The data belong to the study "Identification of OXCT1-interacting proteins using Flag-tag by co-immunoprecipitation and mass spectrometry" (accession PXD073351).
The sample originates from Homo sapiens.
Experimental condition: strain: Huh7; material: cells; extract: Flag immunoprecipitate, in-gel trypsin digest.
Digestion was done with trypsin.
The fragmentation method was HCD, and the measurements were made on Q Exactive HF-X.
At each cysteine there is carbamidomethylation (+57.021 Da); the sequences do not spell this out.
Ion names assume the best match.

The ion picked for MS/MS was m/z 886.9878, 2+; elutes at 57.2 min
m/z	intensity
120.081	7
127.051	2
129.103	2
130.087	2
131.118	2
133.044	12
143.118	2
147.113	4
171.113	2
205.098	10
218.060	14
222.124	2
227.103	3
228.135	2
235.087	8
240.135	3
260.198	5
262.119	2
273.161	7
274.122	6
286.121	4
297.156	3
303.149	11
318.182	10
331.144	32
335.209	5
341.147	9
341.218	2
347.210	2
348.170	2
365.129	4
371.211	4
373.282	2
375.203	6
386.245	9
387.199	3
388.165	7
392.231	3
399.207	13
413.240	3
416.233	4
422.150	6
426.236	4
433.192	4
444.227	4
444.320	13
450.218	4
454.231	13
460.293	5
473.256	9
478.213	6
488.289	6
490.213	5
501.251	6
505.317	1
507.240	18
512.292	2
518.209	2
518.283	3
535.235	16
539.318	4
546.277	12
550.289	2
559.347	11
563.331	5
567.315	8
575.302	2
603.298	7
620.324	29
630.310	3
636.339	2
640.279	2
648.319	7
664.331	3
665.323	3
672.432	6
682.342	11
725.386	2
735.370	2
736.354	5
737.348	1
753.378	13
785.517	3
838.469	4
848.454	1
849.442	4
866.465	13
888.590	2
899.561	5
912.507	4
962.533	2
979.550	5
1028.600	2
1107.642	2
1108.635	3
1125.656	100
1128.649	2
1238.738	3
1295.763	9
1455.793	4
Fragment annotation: 147.113 -> y1 +K | 260.198 -> y2 +L | 373.282 -> y3 +L | 444.320 -> y4 +A | 559.347 -> y5 +D | 672.432 -> y6 +I | 785.517 -> y7 +L | 899.561 -> y8 +N | 1028.600 -> y9 +E | 1125.656 -> y10 +P | 563.331 -> y10 2+ | 1238.738 -> y11 +I | 1295.763 -> y12 +G | 1455.793 -> y13 +C | 205.098 -> b2 +FG | 318.182 -> b3 +L | 478.213 -> b4 +C | 535.235 -> b5 +G | 648.319 -> b6 +I | 129.103 -> y1-H2O | 130.087 -> y1-NH3 | 1107.642 -> y10-H2O | 1108.635 -> y10-NH3 | 630.310 -> b6-H2O | 450.218 -> a4 | 507.240 -> a5 | 620.324 -> a6 | 331.144 -> int. GLC | 341.147 -> int. PEN | 341.218 -> int. NLI | 388.165 -> int. GLCG | 413.240 -> int. LIDA | 444.227 -> int. LCGI | 454.231 -> int. IPEN | 567.315 -> int. PENLI | 682.342 -> int. PENLID | 120.081 -> Imm-F | 133.044 -> Imm-C(cam)
Interpretation: FGLCGIPENLIDALLK
Chance of being right: 99%
Alternative assignments: none in contention
PTMs: only the fixed ones | Molecular formula: C81H133N19O23S | Monoisotopic mass: 1771.9542 Da | Matched intensity: 58% | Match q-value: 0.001 | Protein: Succinyl-CoA:3-ketoacid coenzyme A transferase 1, mitochondrial (OXCT1, P55809) | Location: 64-79 | Stretches of unproven order: F1-G2